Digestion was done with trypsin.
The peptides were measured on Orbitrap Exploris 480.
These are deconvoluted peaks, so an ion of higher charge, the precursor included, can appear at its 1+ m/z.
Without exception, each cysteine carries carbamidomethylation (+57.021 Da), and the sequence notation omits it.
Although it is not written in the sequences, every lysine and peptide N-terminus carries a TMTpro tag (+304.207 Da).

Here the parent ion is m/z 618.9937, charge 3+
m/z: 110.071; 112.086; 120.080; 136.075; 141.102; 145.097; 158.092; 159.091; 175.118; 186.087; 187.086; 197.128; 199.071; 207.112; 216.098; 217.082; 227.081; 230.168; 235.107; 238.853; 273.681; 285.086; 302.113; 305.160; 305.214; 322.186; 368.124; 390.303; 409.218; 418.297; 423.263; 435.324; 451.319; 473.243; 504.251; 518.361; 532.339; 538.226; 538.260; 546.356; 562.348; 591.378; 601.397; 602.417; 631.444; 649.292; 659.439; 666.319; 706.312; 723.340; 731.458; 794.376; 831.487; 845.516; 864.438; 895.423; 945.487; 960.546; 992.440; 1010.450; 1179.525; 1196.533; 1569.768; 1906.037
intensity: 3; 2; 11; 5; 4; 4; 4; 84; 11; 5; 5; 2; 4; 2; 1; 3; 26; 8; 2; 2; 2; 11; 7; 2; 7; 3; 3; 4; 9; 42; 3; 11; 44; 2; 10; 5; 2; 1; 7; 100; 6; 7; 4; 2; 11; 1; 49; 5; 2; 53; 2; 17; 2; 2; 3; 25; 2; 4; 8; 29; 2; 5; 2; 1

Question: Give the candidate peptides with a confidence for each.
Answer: LQIWDTAGQESFR
Est. probability: 99%
Alternatives: none

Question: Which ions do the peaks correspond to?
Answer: {"112.086": "immonium R-17", "120.080": "immonium F", "158.092": "y1-17", "159.091": "immonium W", "175.118": "y1", "186.087": "GQ internal", "199.071": "DT-18 internal", "207.112": "SF-28 internal", "217.082": "DT internal", "235.107": "SF internal", "302.113": "WD internal", "305.160": "y2-17", "305.214": "intact tag", "322.186": "y2", "390.303": "a1", "409.218": "y3", "418.297": "b1", "518.361": "a2", "538.260": "y4", "546.356": "b2", "631.444": "a3", "649.292": "y5-17", "659.439": "b3", "666.319": "y5", "706.312": "y6-17", "723.340": "y6", "794.376": "y7", "845.516": "b4", "895.423": "y8", "960.546": "b5", "992.440": "y9-18", "1010.450": "y9", "1196.533": "y10"}

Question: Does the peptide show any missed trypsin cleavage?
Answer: No missed sites.

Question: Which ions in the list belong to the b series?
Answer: b1, b2, b3, b4 and b5.

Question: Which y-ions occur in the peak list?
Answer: y1, y2, y3, y4, y5, y6, y7, y8, y9 and y10.